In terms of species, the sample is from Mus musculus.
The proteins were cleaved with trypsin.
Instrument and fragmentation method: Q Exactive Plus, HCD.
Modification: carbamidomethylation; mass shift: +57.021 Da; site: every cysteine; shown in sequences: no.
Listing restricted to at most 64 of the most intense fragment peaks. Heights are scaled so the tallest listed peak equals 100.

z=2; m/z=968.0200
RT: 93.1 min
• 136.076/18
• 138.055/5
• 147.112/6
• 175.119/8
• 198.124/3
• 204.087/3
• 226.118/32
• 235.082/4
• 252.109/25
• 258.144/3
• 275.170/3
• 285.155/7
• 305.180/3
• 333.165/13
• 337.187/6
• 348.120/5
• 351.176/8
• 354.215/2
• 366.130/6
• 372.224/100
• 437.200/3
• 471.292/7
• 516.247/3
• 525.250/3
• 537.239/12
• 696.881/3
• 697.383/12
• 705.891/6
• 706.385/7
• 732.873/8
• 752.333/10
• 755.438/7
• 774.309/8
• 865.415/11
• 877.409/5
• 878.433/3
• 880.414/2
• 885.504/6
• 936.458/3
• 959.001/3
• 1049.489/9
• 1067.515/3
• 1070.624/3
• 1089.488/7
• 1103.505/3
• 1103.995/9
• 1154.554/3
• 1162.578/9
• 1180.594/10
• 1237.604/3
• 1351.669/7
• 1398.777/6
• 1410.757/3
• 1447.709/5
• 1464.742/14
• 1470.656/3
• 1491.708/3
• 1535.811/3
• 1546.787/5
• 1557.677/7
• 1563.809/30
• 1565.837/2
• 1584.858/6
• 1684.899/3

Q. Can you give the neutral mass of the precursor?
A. The calculation (m/z − 1.00728) × 2 returns 1934.025 Da.

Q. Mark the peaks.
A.
147.11  y1 +K
275.17  y2 +Q
372.22  y3 +P
471.29  y4 +V
755.44  y7 +GNL
1070.62  y10 +TTI
1398.78  y13 +SQI
1584.86  y15 +AD
252.11  b2 +HN
351.18  b3 +V
537.24  b5 +AD
752.33  b7 +SQ
865.42  b8 +I
1067.52  b10 +TT
1180.59  b11 +I
1237.60  b12 +G
1351.67  b13 +N
1464.74  b14 +L
732.87  b14++
1563.81  b15 +V
258.14  y2-NH3
354.22  y3-H2O
235.08  b2-NH3
333.17  b3-H2O
1049.49  b10-H2O
525.25  b10-H2O++
1162.58  b11-H2O
1447.71  b14-NH3
1546.79  b15-NH3
1535.81  a15
959.00  precursor-H2O++
198.12  PQ-CO internal
226.12  PQ internal
285.16  NVA internal

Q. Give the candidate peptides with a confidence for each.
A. HNVADSQITTIGNLVPQK - 0.99

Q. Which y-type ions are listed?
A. y1, y2, y3, y4, y7, y10, y13 and y15.

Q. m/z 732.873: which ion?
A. mz=732.873; ion=b14++; description=the first 14 residues (HNVADSQITTIGNL), charge 2+

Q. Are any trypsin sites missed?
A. None were missed.